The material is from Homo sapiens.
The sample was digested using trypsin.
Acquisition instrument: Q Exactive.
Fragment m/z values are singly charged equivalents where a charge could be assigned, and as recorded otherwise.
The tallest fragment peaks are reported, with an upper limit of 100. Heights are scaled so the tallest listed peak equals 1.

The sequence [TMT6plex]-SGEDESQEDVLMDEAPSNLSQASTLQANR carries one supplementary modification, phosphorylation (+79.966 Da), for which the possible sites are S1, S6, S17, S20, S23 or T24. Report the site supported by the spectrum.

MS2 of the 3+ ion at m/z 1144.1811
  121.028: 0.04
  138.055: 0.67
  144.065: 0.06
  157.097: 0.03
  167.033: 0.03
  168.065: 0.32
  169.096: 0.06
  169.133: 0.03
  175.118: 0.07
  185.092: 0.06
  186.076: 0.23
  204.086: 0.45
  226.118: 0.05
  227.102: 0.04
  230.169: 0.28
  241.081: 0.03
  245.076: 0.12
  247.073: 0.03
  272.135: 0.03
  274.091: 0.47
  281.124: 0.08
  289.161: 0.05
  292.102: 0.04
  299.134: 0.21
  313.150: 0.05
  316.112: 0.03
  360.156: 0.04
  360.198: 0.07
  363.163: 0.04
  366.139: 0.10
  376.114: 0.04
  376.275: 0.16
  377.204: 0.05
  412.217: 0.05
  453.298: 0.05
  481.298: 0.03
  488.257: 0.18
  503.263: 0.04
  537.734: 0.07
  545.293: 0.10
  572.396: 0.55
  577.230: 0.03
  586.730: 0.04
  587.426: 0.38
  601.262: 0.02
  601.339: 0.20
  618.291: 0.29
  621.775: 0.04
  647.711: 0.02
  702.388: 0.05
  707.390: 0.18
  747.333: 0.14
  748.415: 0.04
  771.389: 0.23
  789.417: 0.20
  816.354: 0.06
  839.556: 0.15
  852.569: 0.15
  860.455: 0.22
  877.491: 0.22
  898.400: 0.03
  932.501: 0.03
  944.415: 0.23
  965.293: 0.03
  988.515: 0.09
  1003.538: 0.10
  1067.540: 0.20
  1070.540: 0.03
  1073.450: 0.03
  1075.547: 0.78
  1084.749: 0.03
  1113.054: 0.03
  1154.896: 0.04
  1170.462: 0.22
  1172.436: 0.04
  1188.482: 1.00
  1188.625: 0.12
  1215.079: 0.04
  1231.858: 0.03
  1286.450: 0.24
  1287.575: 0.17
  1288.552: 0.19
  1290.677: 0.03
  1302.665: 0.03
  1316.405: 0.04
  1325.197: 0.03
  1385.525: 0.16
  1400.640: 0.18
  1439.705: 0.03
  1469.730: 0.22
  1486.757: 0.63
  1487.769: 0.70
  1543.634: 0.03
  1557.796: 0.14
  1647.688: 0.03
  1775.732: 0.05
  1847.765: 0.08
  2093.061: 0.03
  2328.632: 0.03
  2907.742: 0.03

[TMT6plex]-SGEDES[Phospho]QEDVLMDEAPSNLSQASTLQANR, modified at S6. When tested against b3 at 503.263, b4 at 618.291 and b5 at 747.333, the placement at S6 holds and the placement at S1 does not. With the modification on S6 there is a fit to b9 at 1286.450, b10 at 1385.525 and y14 at 1486.757; with it on S17 there is not. Ion(s) y10 at 1075.547, b9 at 1286.450 and y14 at 1486.757: match for S6, no match for S20.

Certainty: 99%
Peak assignments:
int. PS-CO: 157.097
int. AP: 169.096
y1: 175.118
int. PS: 185.092
intact tag: 230.169
int. ED: 245.076
int. MD: 247.073
y2-NH3: 272.135
int. PSN-H2O: 281.124
y2: 289.161
int. PSN: 299.134
int. DEA: 316.112
int. LMD: 360.156
y3: 360.198
int. MDE: 376.114
int. PSNL: 412.217
y4: 488.257
b3: 503.263
y5: 601.339
b4: 618.291
y6: 702.388
b5: 747.333
y7: 789.417
b6-H3PO4: 816.354
y8: 860.455
b7-H3PO4: 944.415
y9: 988.515
b8-H3PO4: 1073.450
y10: 1075.547
b9-H3PO4: 1188.482
y11: 1188.625
b9: 1286.450
y12: 1302.665
b10: 1385.525
b11-H3PO4: 1400.640
y14-NH3: 1469.730
y14: 1486.757
y14 13C: 1487.769
y15: 1557.796
b14-H3PO4: 1775.732